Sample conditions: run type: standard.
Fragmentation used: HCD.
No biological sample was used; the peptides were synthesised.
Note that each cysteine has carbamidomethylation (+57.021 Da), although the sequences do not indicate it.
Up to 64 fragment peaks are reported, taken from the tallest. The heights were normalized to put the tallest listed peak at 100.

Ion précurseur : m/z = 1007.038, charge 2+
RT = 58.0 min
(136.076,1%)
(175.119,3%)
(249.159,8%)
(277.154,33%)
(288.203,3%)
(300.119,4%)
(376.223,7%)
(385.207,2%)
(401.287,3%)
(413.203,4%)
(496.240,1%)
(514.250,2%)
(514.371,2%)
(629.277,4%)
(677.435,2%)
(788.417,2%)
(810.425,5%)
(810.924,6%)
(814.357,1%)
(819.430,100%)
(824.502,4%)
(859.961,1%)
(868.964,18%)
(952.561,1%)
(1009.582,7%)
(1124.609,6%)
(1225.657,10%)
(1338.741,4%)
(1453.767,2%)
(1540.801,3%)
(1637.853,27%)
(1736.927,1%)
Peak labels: 175.119 (y1 +R), 288.203 (y2 +I), 401.287 (y3 +L), 514.371 (y4 +L), 677.435 (y5 +Y), 824.502 (y6 +F), 952.561 (y7 +Q), 1009.582 (y8 +G), 1124.609 (y9 +D), 1225.657 (y10 +T), 1338.741 (y11 +L), 1453.767 (y12 +D), 1540.801 (y13 +S), 1637.853 (y14 +P), 819.430 (y14++), 1736.927 (y15 +V), 868.964 (y15++), 277.154 (b2 +YL), 376.223 (b3 +V), 788.417 (b7), 810.425 (y14-H2O++), 810.924 (y14-NH3++), 859.961 (y15-H2O++), 249.159 (a2), 300.119 (internal PSD), 413.203 (internal PSDL), 514.250 (internal PSDLT), 629.277 (internal PSDLTD), 136.076 (immonium Y)
Assignment: YLVPSDLTDGQFYLLIR - secure, 99%
Mods: none | Chemical formula: C95H145N21O27 | Theoretical neutral mass: 2012.0619 Da | Intensity explained: 98% | Backbone bonds with an ion: 15 of 16 | Stretches of unproven order: Y1-L2